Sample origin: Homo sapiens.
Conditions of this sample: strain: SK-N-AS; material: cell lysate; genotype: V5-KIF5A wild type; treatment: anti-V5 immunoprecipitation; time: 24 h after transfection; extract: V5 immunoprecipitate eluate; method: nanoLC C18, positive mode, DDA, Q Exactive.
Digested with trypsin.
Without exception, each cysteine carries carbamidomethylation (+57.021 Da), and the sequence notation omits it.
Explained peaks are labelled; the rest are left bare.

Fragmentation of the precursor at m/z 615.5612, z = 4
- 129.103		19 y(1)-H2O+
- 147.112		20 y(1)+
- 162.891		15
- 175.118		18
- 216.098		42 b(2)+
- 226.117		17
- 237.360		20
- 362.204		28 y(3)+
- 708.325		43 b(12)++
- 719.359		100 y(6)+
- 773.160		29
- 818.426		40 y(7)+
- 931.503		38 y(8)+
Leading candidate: SQEVEEKSQQNQLLVDELSQK
Confidence: 0.90
PTMs: none
Molecular formula: C102H171N29O41
Monoisotopic mass: 2458.2187 Da
Precursor error: -1.2 ppm
Explained intensity: 77%
Backbone bonds with an ion: 7 of 20
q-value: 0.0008
From protein: Kinesin heavy chain isoform 5A (KIF5A, Q12840)
Protein positions: 502-522
Measured neutral mass: 2458.216 Da
Order not shown by the fragments: S1-Q2, E3-Q12, D16-L18, S19-Q20